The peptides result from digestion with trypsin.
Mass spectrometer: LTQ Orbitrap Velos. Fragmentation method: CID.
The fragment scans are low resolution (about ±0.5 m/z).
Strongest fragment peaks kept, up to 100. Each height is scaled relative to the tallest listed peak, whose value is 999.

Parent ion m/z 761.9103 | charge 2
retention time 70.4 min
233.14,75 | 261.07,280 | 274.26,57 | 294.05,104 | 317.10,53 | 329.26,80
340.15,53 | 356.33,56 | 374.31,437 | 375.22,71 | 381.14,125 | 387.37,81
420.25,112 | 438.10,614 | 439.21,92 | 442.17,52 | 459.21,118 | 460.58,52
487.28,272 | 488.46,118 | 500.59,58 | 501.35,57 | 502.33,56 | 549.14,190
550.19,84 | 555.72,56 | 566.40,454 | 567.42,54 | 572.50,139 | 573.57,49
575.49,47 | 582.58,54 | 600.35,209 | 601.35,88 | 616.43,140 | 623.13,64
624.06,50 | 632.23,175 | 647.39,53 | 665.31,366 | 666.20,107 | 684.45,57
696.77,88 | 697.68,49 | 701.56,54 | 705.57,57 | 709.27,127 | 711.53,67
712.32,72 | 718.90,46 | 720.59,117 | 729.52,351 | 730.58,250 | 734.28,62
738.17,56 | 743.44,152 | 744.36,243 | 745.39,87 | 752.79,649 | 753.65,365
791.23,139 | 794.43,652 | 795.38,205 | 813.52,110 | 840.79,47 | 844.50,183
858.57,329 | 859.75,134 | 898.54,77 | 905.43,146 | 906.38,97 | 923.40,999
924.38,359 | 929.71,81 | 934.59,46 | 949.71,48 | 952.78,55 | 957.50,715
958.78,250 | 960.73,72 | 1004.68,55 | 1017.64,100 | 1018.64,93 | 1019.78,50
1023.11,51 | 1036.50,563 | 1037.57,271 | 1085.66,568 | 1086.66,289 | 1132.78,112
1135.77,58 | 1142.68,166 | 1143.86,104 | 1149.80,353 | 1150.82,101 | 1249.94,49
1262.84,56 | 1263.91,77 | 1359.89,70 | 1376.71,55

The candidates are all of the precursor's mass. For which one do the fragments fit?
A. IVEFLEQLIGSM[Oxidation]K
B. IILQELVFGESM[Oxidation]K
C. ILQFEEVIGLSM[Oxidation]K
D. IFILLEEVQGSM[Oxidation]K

D fits best.

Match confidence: secure
Ions assigned: 233.14 a2+; 261.07 b2+; 294.05 y2+; 356.33 b3-H2O+; 374.31 b3+; 375.22 b3+ iso1; 381.14 y3+; 420.25 y4-H2O+; 438.10 y4+; 439.21 y4+ iso1; 459.21 a4+; 487.28 b4+; 488.46 b4+ iso1; 549.14 y5-NH3+; 550.19 y5-NH3+ iso1; 566.40 y5+; 567.42 y5+ iso1; 572.50 a5+; 575.49 y10++; 582.58 b5-H2O+; 600.35 b5+; 601.35 b5+ iso1; 647.39 y6-H2O+; 665.31 y6+; 666.20 y6+ iso1; 705.57 y12++; 711.53 b6-H2O+; 729.52 b6+; 752.79 precursor-H2O++; 794.43 y7+; 795.38 y7+ iso1; 858.57 b7+; 859.75 b7+ iso1; 905.43 y8-H2O+; 906.38 y8-H2O+ iso1; 923.40 y8+; 924.38 y8+ iso1; 957.50 b8+; 1036.50 y9+; 1037.57 y9+ iso1; 1085.66 b9+; 1086.66 b9+ iso1; 1142.68 b10+; 1143.86 b10+ iso1; 1149.80 y10+; 1150.82 y10+ iso1; 1262.84 y11+; 1376.71 b12+